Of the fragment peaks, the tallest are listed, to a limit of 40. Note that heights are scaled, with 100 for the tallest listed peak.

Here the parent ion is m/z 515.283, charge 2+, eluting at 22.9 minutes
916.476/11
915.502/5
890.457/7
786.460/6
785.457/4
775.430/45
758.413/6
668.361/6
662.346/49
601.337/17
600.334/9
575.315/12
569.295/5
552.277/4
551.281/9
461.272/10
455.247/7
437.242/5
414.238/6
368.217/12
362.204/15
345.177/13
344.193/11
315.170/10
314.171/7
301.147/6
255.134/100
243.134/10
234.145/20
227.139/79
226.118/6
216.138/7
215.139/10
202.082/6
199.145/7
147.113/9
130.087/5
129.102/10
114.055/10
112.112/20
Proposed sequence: [Delta:H(2)C(2)]-LDLSNVQSK
Probability correct: 0.90
Modified residues: an acetaldehyde adduct on the N-terminus | Intensity explained: 76% | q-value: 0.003 | Protein match: Microtubule-associated protein tau (MAPT, P10636) | Residues: 599-607 | Taxon: Homo sapiens | Stretches of unproven order: none
Explained peaks: a1+ = 112.112, y1-H2O+ = 129.102, y1-NH3+ = 130.087, y1+ = 147.113, internal SN = 202.082, a2+ = 227.139, y2+ = 234.145, b2+ = 255.134, y3-H2O+ = 344.193, y3-NH3+ = 345.177, y3+ = 362.204, b3+ = 368.217, b4-H2O+ = 437.242, b4+ = 455.247, y4+ = 461.272, b5-H2O+ = 551.281, b5+ = 569.295, y5+ = 575.315, y6+ = 662.346, b6+ = 668.361, y7+ = 775.430, y8+ = 890.457

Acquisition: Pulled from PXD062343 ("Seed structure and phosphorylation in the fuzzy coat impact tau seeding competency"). This one is from Homo sapiens. Sample details: treatment: SAPK4 (MAPK13) kinase. Digestion enzyme: trypsin. Fragmentation by HCD; spectra measured on Orbitrap Exploris 480.